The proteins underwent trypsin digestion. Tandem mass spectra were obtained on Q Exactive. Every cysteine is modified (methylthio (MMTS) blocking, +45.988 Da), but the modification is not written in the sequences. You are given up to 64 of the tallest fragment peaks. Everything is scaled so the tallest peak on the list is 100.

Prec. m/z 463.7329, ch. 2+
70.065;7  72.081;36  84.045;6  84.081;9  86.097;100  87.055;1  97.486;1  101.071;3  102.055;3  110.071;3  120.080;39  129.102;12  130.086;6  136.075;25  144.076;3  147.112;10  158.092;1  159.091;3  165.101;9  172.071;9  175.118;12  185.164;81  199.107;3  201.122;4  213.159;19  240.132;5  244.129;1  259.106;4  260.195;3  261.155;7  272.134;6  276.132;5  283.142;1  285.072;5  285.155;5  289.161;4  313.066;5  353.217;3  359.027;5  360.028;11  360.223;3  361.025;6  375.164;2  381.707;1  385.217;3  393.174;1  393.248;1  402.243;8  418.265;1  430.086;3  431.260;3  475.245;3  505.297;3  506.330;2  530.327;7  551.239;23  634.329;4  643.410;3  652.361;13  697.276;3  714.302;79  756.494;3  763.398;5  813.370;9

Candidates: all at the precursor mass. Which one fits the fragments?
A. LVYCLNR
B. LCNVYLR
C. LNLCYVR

A (LVYCLNR). Match counts for b and y ions: 7 for A, 2 for B and 2 for C.

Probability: 99%
What each peak is:
Imm-L/I	86.097
a2	185.164
y5	714.302
Imm-V	72.081
Imm-Y	136.075
y4	551.239
b2	213.159
y1	175.118
y6	813.370
y3	402.243
y2-NH3	272.134
internal YC	313.066
internal YC-CO	285.072
y2	289.161
y3-NH3	385.217
y5-NH3	697.276
Imm-N	87.055
y1-NH3	158.092